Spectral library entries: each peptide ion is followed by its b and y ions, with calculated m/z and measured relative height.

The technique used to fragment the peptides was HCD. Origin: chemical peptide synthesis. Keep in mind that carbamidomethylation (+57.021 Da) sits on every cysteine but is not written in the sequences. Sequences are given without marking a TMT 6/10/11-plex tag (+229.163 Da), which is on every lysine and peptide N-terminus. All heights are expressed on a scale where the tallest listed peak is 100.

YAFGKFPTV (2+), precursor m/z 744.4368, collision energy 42
219.134 (15) = y2
316.187 (26) = y3
393.234 (100) = b1
463.255 (9) = y4
464.271 (81) = b2
512.805 (2) = y7 2+
513.313 (45) = b5 2+
586.847 (26) = b6 2+
611.339 (30) = b3
635.373 (2) = b7 2+
668.361 (27) = b4
685.897 (3) = b8 2+
820.513 (5) = y5
877.534 (10) = y6
1024.603 (7) = y7
1025.618 (5) = b5
1095.640 (5) = y8
1172.687 (2) = b6

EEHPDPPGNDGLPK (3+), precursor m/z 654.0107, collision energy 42
237.168 (5) = y2 2+
313.161 (13) = b3 2+
359.213 (18) = b1
361.687 (1) = b4 2+
376.276 (16) = y1
419.201 (36) = b5 2+
467.727 (1) = b6 2+
473.328 (100) = y2
488.255 (49) = b2
513.793 (4) = y8 2+
562.319 (12) = y9 2+
586.413 (2) = y3
625.314 (30) = b3
643.434 (10) = y4
758.461 (2) = y5
837.394 (14) = b5
872.504 (1) = y6
929.525 (2) = y7
1026.578 (2) = y8

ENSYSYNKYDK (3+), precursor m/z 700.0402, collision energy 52
359.213 (84) = b1
376.276 (100) = y1
473.256 (57) = b2
491.303 (18) = y2
560.288 (53) = b3
654.366 (15) = y3
723.351 (20) = b4
810.383 (16) = b5
973.446 (3) = b6
1087.489 (4) = b7

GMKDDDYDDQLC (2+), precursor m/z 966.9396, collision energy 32
179.048 (15) = y1
287.192 (2) = b1
292.133 (10) = y2
418.232 (2) = b2
560.789 (43) = b6 2+
642.321 (4) = b7 2+
699.834 (38) = b8 2+
757.348 (100) = b9 2+
775.490 (2) = b3
821.377 (80) = b10 2+
877.919 (30) = b11 2+
890.517 (6) = b4
1005.544 (5) = b5
1120.571 (6) = b6
1283.634 (1) = b7
1398.661 (4) = b8
1513.688 (5) = b9
1641.747 (2) = b10

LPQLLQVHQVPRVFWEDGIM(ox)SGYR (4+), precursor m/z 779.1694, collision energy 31
343.254 (25) = b1
568.366 (50) = b3
579.863 (25) = b8 2+
643.893 (25) = b9 2+
681.450 (100) = b4
698.339 (50) = y17 3+
772.434 (50) = b17 3+
794.534 (50) = b5
799.377 (50) = y7
864.912 (25) = y14 2+
914.446 (50) = y15 2+
922.592 (50) = b6
978.475 (75) = y16 2+
1021.661 (50) = b7
1047.005 (100) = y17 2+
1096.539 (50) = y18 2+
1160.568 (25) = y19 2+

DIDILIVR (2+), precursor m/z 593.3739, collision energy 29
175.119 (50) = y1
274.187 (2) = y2
345.197 (19) = b1
387.271 (2) = y3
458.281 (5) = b2
500.355 (2) = y4
573.308 (100) = b3
613.440 (100) = y5
686.392 (28) = b4
728.466 (9) = y6
799.476 (52) = b5
841.551 (14) = y7
912.560 (40) = b6
1011.629 (26) = b7

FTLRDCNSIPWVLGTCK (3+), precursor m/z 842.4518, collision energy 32
268.657 (2) = y2 2+
319.181 (3) = y3 2+
374.239 (4) = b4 2+
376.276 (41) = y1
377.239 (7) = b1
404.233 (2) = y5 2+
431.753 (12) = b5 2+
478.286 (6) = b2
511.768 (2) = b6 2+
536.306 (34) = y2
568.790 (13) = b7 2+
591.370 (7) = b3
595.334 (5) = y8 2+
612.306 (64) = b8 2+
637.354 (24) = y3
668.848 (51) = b9 2+
694.376 (100) = y4
695.392 (36) = y10 2+
717.374 (32) = b10 2+
747.471 (3) = b4
807.460 (90) = y5
810.414 (31) = b11 2+
859.948 (17) = b12 2+
862.498 (7) = b5
906.528 (39) = y6
916.490 (4) = b13 2+
945.001 (2) = b14 2+
1022.529 (1) = b6
1075.058 (2) = y16 2+
1092.607 (15) = y7
1136.572 (6) = b7
1189.660 (45) = y8
1223.604 (27) = b8
1336.688 (29) = b9
1619.820 (3) = b11
1718.889 (2) = b12

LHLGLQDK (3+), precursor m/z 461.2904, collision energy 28
240.660 (15) = b2 2+
246.155 (2) = y2 2+
297.202 (16) = b3 2+
310.184 (13) = y3 2+
325.713 (100) = b4 2+
343.254 (8) = b1
366.726 (6) = y4 2+
376.276 (36) = y1
382.255 (31) = b5 2+
395.237 (2) = y5 2+
446.284 (34) = b6 2+
451.779 (11) = y6 2+
480.313 (65) = b2
491.303 (67) = y2
503.798 (14) = b7 2+
593.397 (10) = b3
619.361 (51) = y3
650.419 (23) = b4
732.445 (7) = y4
763.503 (11) = b5
789.467 (13) = y5

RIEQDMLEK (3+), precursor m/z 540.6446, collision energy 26
193.639 (1) = b1 2+
309.705 (3) = y3 2+
314.703 (10) = b3 2+
376.276 (14) = y1
378.732 (3) = b4 2+
436.245 (100) = b5 2+
501.766 (19) = b6 2+
505.318 (30) = y2
558.308 (19) = b7 2+
618.402 (18) = y3
622.829 (12) = b8 2+
628.398 (1) = b3
749.443 (38) = y4
864.470 (3) = y5
871.484 (2) = b5
1002.524 (3) = b6

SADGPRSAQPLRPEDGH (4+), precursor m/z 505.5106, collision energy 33
156.077 (21) = y1
213.098 (13) = y2
460.733 (2) = y8 2+
486.259 (4) = b8 2+
489.274 (6) = b12 3+
503.266 (48) = b3
506.259 (100) = y14 3+
550.288 (10) = b9 2+
554.221 (4) = y5
560.288 (4) = b4
564.639 (4) = b14 3+
602.981 (38) = b15 3+
621.989 (40) = b16 3+
681.847 (8) = y12 2+